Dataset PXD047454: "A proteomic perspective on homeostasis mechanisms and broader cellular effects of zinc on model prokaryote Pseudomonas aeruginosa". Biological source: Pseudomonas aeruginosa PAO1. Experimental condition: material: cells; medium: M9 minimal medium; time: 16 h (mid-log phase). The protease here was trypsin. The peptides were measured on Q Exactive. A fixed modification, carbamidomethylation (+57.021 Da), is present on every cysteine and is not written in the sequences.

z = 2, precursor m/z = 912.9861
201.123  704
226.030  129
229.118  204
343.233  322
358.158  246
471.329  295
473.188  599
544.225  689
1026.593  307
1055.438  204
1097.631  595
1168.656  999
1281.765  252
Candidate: DLEDALAAEQQGIKPVK
Conf.: 99%
Theoretical neutral mass: 1823.9629 Da
Share of listed intensity explained: 71%
Bonds covered: 8 of 16
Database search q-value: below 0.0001
From protein: Probable 2-ketogluconate transporter (PA2262, Q9I1L1)
Position in protein: 206-222
Peak labels:
201.123  704 <a2>
226.030  129 <unknown>
229.118  204 <b2>
343.233  322 <y3>
358.158  246 <b3>
471.329  295 <y4>
473.188  599 <b4>
544.225  689 <b5>
1026.593  307 <y9>
1055.438  204 <unknown>
1097.631  595 <y10>
1168.656  999 <unknown>
1281.765  252 <unknown>